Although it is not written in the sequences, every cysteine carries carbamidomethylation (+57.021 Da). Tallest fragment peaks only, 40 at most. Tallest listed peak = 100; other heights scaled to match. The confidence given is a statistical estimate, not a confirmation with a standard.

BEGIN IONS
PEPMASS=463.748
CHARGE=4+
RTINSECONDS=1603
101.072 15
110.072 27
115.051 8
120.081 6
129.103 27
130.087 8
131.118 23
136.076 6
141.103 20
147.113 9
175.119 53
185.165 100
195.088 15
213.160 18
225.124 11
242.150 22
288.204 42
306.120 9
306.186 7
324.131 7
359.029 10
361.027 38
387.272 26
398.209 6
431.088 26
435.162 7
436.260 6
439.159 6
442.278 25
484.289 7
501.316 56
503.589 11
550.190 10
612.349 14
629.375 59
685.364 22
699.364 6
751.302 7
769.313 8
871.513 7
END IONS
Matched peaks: 175.12 = y1 | 288.20 = y2 | 387.27 = y3 | 501.32 = y4 | 629.38 = y5 | 871.51 = y6 | 436.26 = y6++ | 213.16 = b2 | 484.29 = y4-NH3 | 612.35 = y5-NH3 | 185.17 = a2 | 195.09 = internal-GH | 242.15 = internal-LQ | 306.12 = internal-GHE-H2O | 324.13 = internal-GHE | 439.16 = internal-GHED | 101.07 = immonium Q | 110.07 = immonium H
Proposed sequence: VLQGHEDTTK(gg)QNVLR
Confidence in the match: 0.99
Other candidates: none close
Mods: a diglycine remnant of ubiquitin on K10; Monoisotopic mass: 1850.9599 Da; Backbone bonds with an ion: 7 of 14; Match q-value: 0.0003; Organism: Homo sapiens; Precursor neutral mass: 1850.963 Da

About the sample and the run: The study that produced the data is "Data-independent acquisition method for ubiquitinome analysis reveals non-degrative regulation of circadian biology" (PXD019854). Material from Homo sapiens was analysed. Recorded for this sample: strain: U2OS; material: cells; treatment: MG132 (proteasome inhibitor); dose: 10 µM; time: 4 h; medium: DMEM with 10% fetal bovine serum; extract: diGly (K-ε-GG) antibody enrichment; fraction: pool P2. Digestion: trypsin. Measured on Q Exactive (HCD).